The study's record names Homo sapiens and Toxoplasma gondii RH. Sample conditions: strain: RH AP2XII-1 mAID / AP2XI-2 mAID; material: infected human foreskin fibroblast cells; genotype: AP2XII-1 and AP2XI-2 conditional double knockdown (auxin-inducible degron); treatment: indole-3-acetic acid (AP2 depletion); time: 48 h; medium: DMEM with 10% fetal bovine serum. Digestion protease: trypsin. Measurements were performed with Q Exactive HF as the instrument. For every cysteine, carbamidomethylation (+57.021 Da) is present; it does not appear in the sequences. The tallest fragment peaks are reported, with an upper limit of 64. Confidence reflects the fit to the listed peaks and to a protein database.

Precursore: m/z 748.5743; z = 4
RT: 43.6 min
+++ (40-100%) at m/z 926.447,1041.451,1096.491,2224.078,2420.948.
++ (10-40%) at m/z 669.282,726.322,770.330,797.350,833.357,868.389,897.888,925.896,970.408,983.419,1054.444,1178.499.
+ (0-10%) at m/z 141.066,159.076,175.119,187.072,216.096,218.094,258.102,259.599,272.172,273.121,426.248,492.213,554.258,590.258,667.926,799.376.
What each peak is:
y1 +R 175.119
y4 +ESY 554.258
y5 +D 669.282
y6 +T 770.330
y8 +AE 970.408
y9 +A 1041.451
y10 +H 1178.499
y15^2 833.357
y18^2 +GGA 925.896
b2 +AD 187.072
b9 868.389
b10 +D 983.419
b10^2 492.213
b11 +A 1054.444
a2 159.076
internal SQ 216.096
internal QSG 273.121
Proposed peptide: ADADNRPAGDASGGASQSGQHAAETDESYR
Assignment confidence: fairly confident
Also possible: nothing close
Mods: none; Calculated monoisotopic mass: 2990.2623 Da; Mass error: +1.9 ppm; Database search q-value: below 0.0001; From protein: TFIIS N-terminal domain-containing protein (TGRH88_081590, A0A7J6K5X4); Species: Toxoplasma gondii; Neutral mass: 2990.268 Da